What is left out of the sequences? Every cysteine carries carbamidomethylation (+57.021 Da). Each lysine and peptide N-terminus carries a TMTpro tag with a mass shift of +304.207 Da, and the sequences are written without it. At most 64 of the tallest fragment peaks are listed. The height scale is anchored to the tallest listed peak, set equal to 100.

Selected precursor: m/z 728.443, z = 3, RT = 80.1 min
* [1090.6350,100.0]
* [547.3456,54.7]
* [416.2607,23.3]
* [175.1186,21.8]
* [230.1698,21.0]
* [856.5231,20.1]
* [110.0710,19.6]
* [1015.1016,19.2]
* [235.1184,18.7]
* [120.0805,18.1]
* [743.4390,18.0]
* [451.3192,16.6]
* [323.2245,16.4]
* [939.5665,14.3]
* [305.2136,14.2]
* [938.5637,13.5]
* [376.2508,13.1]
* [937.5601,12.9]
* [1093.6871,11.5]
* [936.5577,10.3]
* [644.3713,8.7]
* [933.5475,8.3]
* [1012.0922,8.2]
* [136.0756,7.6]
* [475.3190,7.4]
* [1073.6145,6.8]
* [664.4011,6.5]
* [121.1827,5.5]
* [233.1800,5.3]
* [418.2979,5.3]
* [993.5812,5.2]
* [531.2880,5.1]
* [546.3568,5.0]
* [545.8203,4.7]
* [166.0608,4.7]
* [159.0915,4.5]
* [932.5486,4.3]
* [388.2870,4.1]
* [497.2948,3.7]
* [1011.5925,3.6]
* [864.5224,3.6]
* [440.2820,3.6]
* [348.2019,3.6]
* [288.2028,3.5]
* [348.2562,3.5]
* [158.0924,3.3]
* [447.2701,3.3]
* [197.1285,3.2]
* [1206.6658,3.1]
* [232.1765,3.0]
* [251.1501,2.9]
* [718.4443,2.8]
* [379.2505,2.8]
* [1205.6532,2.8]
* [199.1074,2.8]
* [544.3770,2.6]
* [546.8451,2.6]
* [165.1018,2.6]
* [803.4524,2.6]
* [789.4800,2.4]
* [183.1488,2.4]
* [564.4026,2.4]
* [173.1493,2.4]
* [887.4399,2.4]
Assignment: AGKLDPHLVLDQLR
Posterior probability: 0.98
Lower-ranked matches: none in contention
Modifications: only the fixed ones | Chemical formula: C86[13C]14H169N23[15N]4O26 | Cleavages seen: 11 of 13 | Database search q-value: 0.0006 | Measured neutral mass: 2182.307 Da | Order not fixed by the main ion series: G2-L4
Peak identities:
m/z 1090.6350: y9
m/z 547.3456: b5++
m/z 416.2607: y3
m/z 175.1186: y1
m/z 856.5231: y7
m/z 110.0710: imm(H)
m/z 235.1184: int PH
m/z 743.4390: y6
m/z 305.2136: intact tag
m/z 376.2508: b1
m/z 1093.6871: b5
m/z 644.3713: y5
m/z 1073.6145: y9-NH3
m/z 664.4011: b7++
m/z 993.5812: y8
m/z 531.2880: y4
m/z 545.8203: y9++
m/z 497.2948: y8++
m/z 348.2019: int PHL
m/z 288.2028: y2
m/z 348.2562: a1
m/z 158.0924: y1-NH3
m/z 447.2701: int PHLV
m/z 1206.6658: y10 13C
m/z 251.1501: int HL
m/z 718.4443: int GKLD
m/z 1205.6532: y10

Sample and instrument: Material from Homo sapiens was analysed. Digestion enzyme: trypsin. Instrument: Orbitrap Exploris 480, HCD.